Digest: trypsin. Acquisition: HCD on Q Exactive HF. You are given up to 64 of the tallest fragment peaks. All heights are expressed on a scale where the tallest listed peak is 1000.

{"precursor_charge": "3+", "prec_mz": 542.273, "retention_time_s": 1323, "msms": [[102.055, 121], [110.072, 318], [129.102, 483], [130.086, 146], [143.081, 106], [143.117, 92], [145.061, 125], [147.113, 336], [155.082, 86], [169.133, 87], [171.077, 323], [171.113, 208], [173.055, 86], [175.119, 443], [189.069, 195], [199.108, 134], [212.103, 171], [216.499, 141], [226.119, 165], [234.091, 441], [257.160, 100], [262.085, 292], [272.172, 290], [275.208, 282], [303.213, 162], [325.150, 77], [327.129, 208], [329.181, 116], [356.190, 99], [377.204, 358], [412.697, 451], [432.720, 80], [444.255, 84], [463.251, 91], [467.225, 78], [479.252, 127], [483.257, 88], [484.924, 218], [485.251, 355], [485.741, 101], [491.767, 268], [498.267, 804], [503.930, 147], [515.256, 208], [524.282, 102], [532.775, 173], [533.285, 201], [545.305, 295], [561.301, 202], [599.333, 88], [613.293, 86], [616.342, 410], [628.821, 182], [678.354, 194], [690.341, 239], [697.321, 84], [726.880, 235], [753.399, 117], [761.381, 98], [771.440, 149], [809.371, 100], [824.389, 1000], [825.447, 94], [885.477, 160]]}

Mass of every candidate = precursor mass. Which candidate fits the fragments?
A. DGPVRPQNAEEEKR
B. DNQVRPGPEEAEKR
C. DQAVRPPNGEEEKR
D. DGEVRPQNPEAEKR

(A)
Number of matched b and y ions: 10 for A, 5 for B, 4 for C and 4 for D.

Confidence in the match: confident, 99%
Assignments:
y1	175.119
y2	303.213
y4	561.301
y5	690.341
y6	761.381
y10++	628.821
y11++	678.354
y12++	726.880
y12+++	484.924
y13+++	503.930
b2	173.055
b8++	432.720
a2	145.061
imm E	102.055
Looks chimeric with: LSEHATAPTR (2+, m/z 541.78): y4 444.255, b4 467.225, y5 545.305, y6 616.342, y7 753.399